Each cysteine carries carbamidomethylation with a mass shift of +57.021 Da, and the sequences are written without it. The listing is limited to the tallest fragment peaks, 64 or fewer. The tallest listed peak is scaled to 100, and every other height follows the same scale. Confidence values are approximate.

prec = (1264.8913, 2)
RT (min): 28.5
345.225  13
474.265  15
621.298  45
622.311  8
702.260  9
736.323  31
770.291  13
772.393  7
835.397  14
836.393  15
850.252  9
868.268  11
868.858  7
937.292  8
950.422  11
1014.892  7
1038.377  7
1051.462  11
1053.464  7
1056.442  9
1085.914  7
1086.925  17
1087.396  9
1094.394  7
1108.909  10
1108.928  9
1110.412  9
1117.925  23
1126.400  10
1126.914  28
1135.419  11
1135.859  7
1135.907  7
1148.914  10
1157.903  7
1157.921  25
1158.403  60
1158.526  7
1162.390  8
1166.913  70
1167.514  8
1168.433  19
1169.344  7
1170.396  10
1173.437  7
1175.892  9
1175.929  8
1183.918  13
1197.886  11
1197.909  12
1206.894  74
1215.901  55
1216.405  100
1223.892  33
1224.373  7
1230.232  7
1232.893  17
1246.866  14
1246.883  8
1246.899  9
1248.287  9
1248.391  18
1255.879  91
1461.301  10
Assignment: no reliable match

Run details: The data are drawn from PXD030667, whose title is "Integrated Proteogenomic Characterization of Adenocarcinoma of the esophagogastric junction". Source species: Homo sapiens. Protein cleavage by trypsin. MS instrument: autoflex.